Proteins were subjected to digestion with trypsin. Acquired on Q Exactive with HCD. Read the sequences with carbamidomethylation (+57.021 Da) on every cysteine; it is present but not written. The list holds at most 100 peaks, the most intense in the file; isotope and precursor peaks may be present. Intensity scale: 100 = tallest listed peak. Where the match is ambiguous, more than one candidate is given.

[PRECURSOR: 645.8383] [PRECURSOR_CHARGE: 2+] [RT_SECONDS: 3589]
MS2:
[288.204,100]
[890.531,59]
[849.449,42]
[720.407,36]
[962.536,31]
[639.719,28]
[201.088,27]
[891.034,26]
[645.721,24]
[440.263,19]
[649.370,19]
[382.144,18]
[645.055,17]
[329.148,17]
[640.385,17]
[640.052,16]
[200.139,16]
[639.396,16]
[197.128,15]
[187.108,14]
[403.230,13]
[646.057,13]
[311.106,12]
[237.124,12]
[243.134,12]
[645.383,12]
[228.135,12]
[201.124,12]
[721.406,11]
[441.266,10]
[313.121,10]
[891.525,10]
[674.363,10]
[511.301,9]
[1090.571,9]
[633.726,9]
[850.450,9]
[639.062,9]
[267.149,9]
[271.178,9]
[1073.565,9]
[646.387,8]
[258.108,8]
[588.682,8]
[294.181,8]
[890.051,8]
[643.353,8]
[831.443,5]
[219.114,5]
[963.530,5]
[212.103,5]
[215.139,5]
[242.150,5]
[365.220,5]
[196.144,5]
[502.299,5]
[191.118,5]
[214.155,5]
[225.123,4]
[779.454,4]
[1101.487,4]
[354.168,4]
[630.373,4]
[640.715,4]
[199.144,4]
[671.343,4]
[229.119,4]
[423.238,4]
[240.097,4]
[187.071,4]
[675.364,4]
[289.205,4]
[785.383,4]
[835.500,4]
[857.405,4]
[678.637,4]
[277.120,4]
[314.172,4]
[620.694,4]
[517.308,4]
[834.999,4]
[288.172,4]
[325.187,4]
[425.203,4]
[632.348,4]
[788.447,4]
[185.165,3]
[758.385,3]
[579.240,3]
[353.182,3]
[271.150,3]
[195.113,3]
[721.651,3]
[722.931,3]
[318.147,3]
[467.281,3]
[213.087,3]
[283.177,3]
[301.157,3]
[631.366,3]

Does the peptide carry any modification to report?
Nope.

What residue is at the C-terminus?
That is arginine (R).

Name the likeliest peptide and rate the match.
AEQLEAFVDLR
Estimated probability: 99%

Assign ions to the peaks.
288.204: y2
849.449: y7
720.407: y6
962.536: y8
201.088: b2
649.370: y5
329.148: b3
403.230: y3
721.406: y6 M+1
850.450: y7 M+1
271.178: y2-NH3
1073.565: y9-NH3
831.443: y7-H2O
502.299: y4
289.205: y2 M+1
314.172: internal LEA
325.187: y5++
425.203: b4-NH3
632.348: y5-NH3
631.366: y5-H2O